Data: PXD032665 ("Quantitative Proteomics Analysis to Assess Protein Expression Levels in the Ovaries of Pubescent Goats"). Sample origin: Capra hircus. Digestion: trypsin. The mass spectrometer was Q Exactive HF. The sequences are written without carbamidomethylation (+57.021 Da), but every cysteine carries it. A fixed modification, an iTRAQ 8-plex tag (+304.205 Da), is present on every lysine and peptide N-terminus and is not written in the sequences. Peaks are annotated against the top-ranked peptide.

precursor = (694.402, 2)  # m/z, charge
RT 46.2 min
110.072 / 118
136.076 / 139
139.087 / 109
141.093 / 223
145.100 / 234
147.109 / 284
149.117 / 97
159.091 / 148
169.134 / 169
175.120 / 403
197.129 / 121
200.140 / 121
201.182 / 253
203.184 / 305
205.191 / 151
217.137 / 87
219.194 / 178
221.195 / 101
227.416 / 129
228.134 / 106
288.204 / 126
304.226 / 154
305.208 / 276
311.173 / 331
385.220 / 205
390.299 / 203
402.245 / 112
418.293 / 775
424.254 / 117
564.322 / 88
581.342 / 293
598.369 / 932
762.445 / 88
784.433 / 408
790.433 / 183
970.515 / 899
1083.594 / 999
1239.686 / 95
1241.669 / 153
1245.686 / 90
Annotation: {"175.12": "y_1", "288.20": "y_2", "402.25": "y_3", "598.37": "y_5", "784.43": "y_7", "970.52": "y_8", "418.29": "b_1", "790.43": "b_4", "385.22": "y_3-NH3", "581.34": "y_5-NH3", "1083.59": "b_7-NH3", "390.30": "a_1", "762.45": "a_4", "169.13": "int. PV-CO", "197.13": "int. PV", "200.14": "int. NL-CO", "228.13": "int. NL", "311.17": "int. PVN", "424.25": "int. PVNL", "159.09": "imm. W"}
First choice: LWGEPVNLR
Estimated confidence: confident
PTMs: only the fixed ones | Chemical formula: C57[13C]7H102N17[15N]O16 | Precursor neutral mass: 1386.789 Da | Residues the ladder does not order: G3-E4, P5-V6